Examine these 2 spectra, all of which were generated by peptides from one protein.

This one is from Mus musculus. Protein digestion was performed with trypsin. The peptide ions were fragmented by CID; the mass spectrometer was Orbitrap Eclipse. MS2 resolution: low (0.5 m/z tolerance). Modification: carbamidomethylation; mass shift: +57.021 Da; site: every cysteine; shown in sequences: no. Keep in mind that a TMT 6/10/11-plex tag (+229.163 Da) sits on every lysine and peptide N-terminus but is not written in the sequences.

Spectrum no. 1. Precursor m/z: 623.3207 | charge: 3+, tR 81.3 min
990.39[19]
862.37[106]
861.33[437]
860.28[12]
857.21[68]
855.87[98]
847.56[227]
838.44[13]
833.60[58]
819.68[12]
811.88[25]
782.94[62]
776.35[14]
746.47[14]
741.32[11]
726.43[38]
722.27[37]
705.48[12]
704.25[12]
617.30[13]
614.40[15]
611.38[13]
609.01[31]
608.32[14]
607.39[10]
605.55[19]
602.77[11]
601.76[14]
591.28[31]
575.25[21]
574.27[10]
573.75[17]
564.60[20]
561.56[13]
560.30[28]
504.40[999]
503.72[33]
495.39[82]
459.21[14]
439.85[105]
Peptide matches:
* SAATWDERFSALER - near certain
Matched peaks: 504.40 (y8++); 861.33 (b6); 847.56 (b13++); 862.37 (b6 isotope); 439.85 (y7++); 495.39 (y8-H2O++ or b7++); 782.94 (b12++); 726.43 (b11++); 722.27 (y6); 560.30 (b4); 575.25 (y5)

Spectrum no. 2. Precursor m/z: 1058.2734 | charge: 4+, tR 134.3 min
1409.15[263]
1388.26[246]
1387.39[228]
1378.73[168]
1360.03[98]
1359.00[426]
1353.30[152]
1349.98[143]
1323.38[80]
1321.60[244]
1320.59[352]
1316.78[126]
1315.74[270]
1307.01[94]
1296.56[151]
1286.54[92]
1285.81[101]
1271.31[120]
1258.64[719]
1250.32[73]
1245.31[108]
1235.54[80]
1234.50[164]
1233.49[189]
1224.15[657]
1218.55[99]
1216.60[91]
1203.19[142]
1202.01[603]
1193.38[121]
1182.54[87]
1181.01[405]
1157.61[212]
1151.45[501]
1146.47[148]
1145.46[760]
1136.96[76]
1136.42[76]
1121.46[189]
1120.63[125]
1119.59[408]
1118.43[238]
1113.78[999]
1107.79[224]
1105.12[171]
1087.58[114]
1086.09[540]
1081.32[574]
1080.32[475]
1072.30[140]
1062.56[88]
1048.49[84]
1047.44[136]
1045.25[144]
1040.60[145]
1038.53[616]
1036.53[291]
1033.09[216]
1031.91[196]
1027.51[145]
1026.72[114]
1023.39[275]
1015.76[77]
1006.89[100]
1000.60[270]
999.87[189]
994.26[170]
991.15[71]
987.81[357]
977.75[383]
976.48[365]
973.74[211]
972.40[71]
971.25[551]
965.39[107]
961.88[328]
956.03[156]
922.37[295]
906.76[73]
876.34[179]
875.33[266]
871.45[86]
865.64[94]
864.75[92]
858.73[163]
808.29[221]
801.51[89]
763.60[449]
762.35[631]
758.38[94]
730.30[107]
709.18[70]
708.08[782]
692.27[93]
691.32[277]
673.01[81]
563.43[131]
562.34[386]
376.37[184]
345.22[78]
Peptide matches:
* DTGNIGQERVDTVNNMADELINSGHSDAATIAEWK - near certain
Matched peaks: 708.08 (b11++); 1145.46 (b19++); 762.35 (y4); 1038.53 (b27+++); 1202.01 (b20++); 1080.32 (b18++); 1359.00 (b23++); 562.34 (y2); 977.75 (y25+++); 976.48 (y6); 987.81 (b16++); 1320.59 (y10); 691.32 (y3); 875.33 (y5); 1321.60 (y10 isotope); 1118.43 (y8); 1387.39 (b24++); 1233.49 (y9); 376.37 (y1); 876.34 (y5 isotope); 1234.50 (y9 isotope); 1047.44 (y7); 563.43 (y2 isotope); 730.30 (b5); 692.27 (y3 isotope); 1216.60 (y9-NH3); 801.51 (y13++); 1182.54 (b9-H2O); 1048.49 (y7 isotope); 345.22 (b1)

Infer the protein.
Spectrin beta chain, non-erythrocytic 1 (Sptbn1, Q62261).